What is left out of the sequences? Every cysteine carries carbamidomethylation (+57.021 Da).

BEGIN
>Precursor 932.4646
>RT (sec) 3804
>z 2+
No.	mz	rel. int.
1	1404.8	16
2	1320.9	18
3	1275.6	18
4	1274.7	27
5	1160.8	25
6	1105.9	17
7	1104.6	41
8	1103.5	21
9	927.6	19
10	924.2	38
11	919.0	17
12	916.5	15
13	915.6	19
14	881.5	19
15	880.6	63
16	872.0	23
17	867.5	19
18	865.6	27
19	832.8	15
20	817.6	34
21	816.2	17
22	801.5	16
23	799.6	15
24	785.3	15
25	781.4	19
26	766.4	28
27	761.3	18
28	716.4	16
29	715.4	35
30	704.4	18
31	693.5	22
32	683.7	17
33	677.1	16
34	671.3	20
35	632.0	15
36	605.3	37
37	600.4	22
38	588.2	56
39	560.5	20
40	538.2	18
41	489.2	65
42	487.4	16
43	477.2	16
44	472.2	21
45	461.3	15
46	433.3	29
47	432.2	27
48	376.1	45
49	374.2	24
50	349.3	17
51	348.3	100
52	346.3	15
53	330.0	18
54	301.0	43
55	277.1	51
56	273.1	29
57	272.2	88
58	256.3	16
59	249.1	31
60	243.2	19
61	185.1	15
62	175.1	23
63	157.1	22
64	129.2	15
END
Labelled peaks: y1 +R 175.1 | y2 +P 272.2 | y4 +TV 472.2 | y6 +NE 715.4 | y10 1103.5 | y12 +NG 1274.7 | b2 +LY 277.1 | b3 +A 348.3 | b4 +I 461.3 | b6 +EN 704.4 | b7 +G 761.3 | y1-H2O 157.1 | y13-H2O²⁺ 693.5 | b9-H2O 927.6 | a2 249.1 | a4 433.3 | y6+i 716.4 | y12+i 1275.6
Candidate sequences:
* LYAIENGPSGFNETVPR, secure
Modified residues: none; Chemical formula: C83H126N22O27; Calculated monoisotopic mass: 1862.9163 Da; Precursor error: -0.9 ppm; Explained intensity: 34%; Bonds covered: 10 of 16; Measured neutral mass: 1862.915 Da

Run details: This one is from Methylorubrum extorquens PA1. Sample conditions: strain: PA1; material: bacterial cells. Digestion enzyme: trypsin. Spectra from Orbitrap Fusion, fragmentation method HCD. The fragment scans are low resolution (about ±0.5 m/z).